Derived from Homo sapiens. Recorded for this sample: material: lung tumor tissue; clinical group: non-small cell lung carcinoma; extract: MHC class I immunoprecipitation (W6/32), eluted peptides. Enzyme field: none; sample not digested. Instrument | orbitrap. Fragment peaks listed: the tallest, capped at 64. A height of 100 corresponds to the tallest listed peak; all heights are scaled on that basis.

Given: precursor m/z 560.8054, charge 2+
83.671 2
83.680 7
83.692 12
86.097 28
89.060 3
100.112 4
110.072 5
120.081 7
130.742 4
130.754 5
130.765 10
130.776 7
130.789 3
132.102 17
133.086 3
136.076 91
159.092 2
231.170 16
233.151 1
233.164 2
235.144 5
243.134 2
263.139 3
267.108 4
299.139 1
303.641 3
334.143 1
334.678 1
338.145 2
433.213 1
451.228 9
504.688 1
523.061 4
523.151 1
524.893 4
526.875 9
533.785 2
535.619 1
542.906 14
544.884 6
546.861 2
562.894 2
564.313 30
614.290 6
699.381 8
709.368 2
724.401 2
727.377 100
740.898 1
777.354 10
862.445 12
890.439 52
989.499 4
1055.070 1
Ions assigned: 132.102 y1; 231.170 y2; 267.108 b2; 338.145 b3; 451.228 b4; 564.313 b5; 727.377 b6; 890.439 b7; 989.499 b8; 709.368 b6-H2O; 699.381 a6; 862.445 a7; 235.144 int(YV-CO); 263.139 int(YV); 86.097 immonium L/I; 110.072 immonium H; 136.076 immonium Y
Proposed peptide: HEALLYYVL
Estimated confidence: high, 99%
Mass error: -0.2 ppm
Intensity explained: 72%
From protein: Protein sel-1 homolog 3 (SEL1L3, Q68CR1)
Protein's organism: Homo sapiens
Observed mass: 1119.596 Da
Order not fixed by the main ion series: H1-E2